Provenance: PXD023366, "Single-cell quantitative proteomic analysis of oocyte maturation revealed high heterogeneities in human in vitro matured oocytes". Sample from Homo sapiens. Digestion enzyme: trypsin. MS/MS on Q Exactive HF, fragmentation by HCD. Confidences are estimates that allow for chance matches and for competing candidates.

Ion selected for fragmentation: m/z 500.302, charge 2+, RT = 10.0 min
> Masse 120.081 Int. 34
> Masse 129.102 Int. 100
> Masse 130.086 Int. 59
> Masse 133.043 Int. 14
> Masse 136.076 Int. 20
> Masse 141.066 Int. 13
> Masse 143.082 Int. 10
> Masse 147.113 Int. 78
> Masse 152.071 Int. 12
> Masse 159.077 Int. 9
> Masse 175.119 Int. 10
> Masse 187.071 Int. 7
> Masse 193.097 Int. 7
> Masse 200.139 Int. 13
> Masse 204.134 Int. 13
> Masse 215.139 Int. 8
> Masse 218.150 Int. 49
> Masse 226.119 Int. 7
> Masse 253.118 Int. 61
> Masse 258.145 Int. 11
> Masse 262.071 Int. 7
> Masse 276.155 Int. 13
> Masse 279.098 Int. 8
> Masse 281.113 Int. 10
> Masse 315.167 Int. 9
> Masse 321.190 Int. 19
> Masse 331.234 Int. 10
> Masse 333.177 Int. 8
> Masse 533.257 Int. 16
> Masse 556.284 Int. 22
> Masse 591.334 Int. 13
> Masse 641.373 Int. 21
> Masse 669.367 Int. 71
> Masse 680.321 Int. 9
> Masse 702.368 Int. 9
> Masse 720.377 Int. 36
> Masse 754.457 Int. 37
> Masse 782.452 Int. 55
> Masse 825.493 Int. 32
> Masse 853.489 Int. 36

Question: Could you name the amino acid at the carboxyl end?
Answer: The residue is lysine (K).

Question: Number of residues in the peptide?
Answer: A total of 9 residues.

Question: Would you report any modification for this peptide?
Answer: No modification to report.

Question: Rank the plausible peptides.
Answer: LRDNGLLAK, 99%

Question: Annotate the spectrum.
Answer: [(129.10, "y1-H2O"), (130.09, "y1-NH3"), (147.11, "y1"), (200.14, "y2-H2O"), (218.15, "y2"), (331.23, "y3"), (556.28, "b5"), (641.37, "a6"), (669.37, "b6"), (754.46, "a7"), (782.45, "b7"), (825.49, "a8"), (853.49, "b8")]

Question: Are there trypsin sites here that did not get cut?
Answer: 1 altogether: after R2.